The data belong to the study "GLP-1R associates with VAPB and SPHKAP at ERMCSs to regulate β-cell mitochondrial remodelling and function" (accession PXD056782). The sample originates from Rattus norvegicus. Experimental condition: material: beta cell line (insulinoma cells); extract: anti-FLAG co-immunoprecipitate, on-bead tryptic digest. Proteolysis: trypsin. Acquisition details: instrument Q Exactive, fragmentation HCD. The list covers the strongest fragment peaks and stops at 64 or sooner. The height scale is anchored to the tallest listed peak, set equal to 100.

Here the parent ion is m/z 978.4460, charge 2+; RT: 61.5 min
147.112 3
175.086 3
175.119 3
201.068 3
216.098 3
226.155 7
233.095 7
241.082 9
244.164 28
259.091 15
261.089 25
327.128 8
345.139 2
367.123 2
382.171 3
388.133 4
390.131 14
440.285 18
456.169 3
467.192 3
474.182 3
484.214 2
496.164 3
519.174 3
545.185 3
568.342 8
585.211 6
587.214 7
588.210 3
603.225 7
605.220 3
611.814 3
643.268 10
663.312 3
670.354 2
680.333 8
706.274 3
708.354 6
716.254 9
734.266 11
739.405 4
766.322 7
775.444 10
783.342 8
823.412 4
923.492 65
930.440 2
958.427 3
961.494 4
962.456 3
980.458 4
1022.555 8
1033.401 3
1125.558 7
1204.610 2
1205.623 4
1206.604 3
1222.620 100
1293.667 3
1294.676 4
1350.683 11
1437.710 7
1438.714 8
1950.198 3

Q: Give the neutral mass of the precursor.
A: The m/z less the proton mass (1.00728), all multiplied by 2, is 1954.877 Da.

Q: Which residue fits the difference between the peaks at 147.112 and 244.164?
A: The gap equals 97.052 and corresponds to proline (P), which has a residue mass of 97.053.

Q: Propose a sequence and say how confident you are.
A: MEEESGAPCVPSGNGAPVPK
Certainty: high
Other candidates: nothing close

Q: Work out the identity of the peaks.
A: 1222.620 y13 | 923.492 y10 | 244.164 y2 | 261.089 b2 | 440.285 y4 | 259.091 int. EE | 390.131 b3 | 1350.683 y15 | 734.266 b7 | 241.082 int. EE-18 | 716.254 b7-18 | 568.342 y6 | 1022.555 y11 | 1438.714 y16 isotope | 1437.710 y16 | 226.155 y2-18 | 233.095 a2 | 1125.558 y12 | 1294.676 y14 isotope | 739.405 y8 | 388.133 int. EEE | 519.174 b4 | 1293.667 y14 | 1033.401 b10 | 611.814 y13^2+ | 201.068 int. PC | 216.098 int. SGA | 147.112 y1 | 1204.610 y13-18 | 484.214 int. PSGNGA | 345.139 int. ESGA

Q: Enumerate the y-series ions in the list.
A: y1, y2, y4, y6, y8, y10, y11, y12, y13, y14, y15 and y16.